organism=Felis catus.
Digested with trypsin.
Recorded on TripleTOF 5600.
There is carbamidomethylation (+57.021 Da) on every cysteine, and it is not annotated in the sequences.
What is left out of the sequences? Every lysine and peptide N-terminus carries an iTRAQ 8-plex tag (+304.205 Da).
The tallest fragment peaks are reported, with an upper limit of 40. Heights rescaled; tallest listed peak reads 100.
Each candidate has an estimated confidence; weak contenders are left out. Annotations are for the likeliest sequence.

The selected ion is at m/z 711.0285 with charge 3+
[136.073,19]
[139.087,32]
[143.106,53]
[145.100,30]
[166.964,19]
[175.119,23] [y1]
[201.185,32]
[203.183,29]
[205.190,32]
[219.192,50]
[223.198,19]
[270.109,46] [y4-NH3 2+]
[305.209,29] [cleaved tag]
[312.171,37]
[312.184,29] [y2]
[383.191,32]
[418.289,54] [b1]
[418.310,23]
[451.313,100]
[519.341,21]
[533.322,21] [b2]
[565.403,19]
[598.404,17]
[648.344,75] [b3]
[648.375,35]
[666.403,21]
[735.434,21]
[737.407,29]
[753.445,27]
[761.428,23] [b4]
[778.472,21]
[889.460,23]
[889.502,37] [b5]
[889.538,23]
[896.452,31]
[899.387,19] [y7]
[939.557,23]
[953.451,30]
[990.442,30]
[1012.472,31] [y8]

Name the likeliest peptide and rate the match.
IDDLQMVLNQTEDHR (confidence 0.99)

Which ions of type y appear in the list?
y1, y2, y7 and y8.